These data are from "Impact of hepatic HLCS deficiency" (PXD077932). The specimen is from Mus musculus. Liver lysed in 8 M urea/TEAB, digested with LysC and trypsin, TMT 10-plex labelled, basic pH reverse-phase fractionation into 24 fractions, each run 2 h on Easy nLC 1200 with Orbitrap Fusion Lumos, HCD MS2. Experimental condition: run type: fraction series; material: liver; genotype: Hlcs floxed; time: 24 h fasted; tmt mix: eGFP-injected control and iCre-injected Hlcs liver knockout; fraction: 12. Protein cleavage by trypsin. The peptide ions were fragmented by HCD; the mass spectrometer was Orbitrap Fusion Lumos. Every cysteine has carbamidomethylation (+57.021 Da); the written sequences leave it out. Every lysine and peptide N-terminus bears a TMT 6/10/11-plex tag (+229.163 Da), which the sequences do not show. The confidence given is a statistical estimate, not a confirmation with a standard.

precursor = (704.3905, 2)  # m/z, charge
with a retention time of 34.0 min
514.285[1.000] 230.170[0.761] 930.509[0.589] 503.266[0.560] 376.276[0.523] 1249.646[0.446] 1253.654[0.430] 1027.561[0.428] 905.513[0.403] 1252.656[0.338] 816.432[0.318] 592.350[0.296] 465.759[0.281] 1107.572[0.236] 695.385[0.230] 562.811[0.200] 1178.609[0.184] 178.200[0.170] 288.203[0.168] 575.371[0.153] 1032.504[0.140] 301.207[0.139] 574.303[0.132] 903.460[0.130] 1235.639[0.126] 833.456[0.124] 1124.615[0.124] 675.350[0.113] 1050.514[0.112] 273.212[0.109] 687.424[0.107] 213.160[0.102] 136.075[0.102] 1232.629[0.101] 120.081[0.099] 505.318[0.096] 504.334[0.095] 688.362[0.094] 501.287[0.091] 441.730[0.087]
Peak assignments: 376.276 y1 +K; 505.318 y2 +E; 592.350 y3 +S; 905.513 y6 +AEI; 1107.572 y8 +SD; 301.207 b1 +A; 503.266 b3 +SD; 574.303 b4 +A; 816.432 b6 +EI; 903.460 b7 +S; 1032.504 b8 +E; 687.424 y4-H2O; 273.212 a1; 695.385 prec-H2O^2+; 230.170 whole tag
Proposed sequence: ASDAEISEK
Conf.: near certain
Lower-ranked matches: none in contention
Modifications: only the fixed ones | Intensity explained: 42% | Measured neutral mass: 1406.766 Da | Residues the ladder does not order: S2-D3, E5-I6